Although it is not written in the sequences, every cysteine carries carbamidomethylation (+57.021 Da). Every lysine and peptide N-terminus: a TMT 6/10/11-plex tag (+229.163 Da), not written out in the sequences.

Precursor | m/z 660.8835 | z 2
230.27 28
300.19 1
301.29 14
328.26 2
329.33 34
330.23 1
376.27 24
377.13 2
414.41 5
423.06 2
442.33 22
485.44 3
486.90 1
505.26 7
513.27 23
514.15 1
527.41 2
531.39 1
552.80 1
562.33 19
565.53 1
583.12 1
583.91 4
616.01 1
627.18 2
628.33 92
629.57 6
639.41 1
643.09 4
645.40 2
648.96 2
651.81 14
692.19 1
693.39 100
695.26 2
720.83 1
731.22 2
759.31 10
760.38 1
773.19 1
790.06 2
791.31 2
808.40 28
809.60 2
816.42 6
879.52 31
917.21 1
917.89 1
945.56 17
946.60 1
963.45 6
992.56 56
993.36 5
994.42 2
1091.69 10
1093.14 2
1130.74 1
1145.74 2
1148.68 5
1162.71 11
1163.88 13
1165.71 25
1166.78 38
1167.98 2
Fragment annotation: 301.29 a1, 329.33 b1, 376.27 y1, 377.13 y1 isotope, 414.41 a2, 442.33 b2, 485.44 a3, 505.26 y2, 513.27 b3, 514.15 b3 isotope, 562.33 y3, 628.33 b4, 651.81 precursor-H2O^2, 693.39 y4, 759.31 b5, 760.38 b5 isotope, 808.40 y5, 816.42 b6, 879.52 y6, 945.56 b7, 946.60 b7 isotope, 992.56 y7, 993.36 y7 isotope
Potential peptides:
#1 VLADMGEK [almost certain]
Formula: C52[13C]8H103N11[15N]2O17S | Mass error: -0.0 ppm | Bonds covered: 7 of 7 | Neutral mass: 1319.752 Da | Residues the ladder does not order: none

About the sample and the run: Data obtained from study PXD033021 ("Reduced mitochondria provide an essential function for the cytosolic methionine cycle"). Species: Paratrimastix pyriformis. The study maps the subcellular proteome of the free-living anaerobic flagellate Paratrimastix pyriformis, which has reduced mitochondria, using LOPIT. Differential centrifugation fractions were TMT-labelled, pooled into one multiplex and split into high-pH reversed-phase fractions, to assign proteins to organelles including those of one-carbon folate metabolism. The proteins underwent trypsin digestion. Measured on Orbitrap Fusion (CID). MS2 resolution: low (0.5 m/z tolerance).